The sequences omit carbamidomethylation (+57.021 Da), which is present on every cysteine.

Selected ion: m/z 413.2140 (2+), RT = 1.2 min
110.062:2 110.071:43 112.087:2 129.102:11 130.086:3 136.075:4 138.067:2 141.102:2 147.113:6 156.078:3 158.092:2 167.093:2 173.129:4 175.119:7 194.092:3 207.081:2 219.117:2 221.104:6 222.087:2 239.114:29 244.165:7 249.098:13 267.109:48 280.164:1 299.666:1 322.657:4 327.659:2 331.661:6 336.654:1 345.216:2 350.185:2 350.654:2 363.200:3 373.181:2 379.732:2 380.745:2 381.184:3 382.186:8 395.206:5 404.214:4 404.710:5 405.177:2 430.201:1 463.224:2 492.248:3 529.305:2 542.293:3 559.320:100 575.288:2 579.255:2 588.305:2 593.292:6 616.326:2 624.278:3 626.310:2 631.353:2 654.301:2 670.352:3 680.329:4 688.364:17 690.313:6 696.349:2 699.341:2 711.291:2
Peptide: HEPVSTR
Confidence in the match: good
Modified residues: none
Chemical formula: C34H56N12O12
Mass error: -0.7 ppm
Share of listed intensity explained: 62%
Bonds covered: 4 of 6
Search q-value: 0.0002
Precursor neutral mass: 824.413 Da
Residues the ladder does not order: P3-V4, S5-T6
Annotated peaks:
110.062 2 unknown
110.071 43 immonium H
112.087 2 immonium R-NH3
129.102 11 unknown
130.086 3 unknown
136.075 4 unknown
138.067 2 unknown
141.102 2 unknown
147.113 6 unknown
156.078 3 unknown
158.092 2 y1-NH3
167.093 2 unknown
173.129 4 unknown
175.119 7 y1
194.092 3 unknown
207.081 2 unknown
219.117 2 unknown
221.104 6 unknown
222.087 2 unknown
239.114 29 a2
244.165 7 unknown
249.098 13 b2-H2O
267.109 48 b2
280.164 1 y5^2+
299.666 1 unknown
322.657 4 unknown
327.659 2 unknown
331.661 6 unknown
336.654 1 unknown
345.216 2 unknown
350.185 2 unknown
350.654 2 unknown
363.200 3 y3
373.181 2 unknown
379.732 2 unknown
380.745 2 unknown
381.184 3 unknown
382.186 8 unknown
395.206 5 unknown
404.214 4 unknown
404.710 5 unknown
405.177 2 unknown
430.201 1 unknown
463.224 2 unknown
492.248 3 unknown
529.305 2 unknown
542.293 3 y5-NH3
559.320 100 y5
575.288 2 unknown
579.255 2 unknown
588.305 2 unknown
593.292 6 unknown
616.326 2 unknown
624.278 3 unknown
626.310 2 unknown
631.353 2 unknown
654.301 2 unknown
670.352 3 y6-H2O
680.329 4 unknown
688.364 17 y6
690.313 6 unknown
696.349 2 unknown
699.341 2 unknown
711.291 2 unknown
Probably mixed in: M(ox)STM(ox)TPK (2+), giving y1 147.113, y2 244.165, y3 345.216, y4 492.248, y5 593.292, y6 680.329

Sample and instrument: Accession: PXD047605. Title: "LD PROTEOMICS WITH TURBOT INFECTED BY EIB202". The material is from Scophthalmus maximus. Recorded for this sample: material: liver lipid droplets; time: 48 hours post-injection; treatment: PBS injection (control). Digest: trypsin. Instrument: Q Exactive HF; fragmentation: HCD.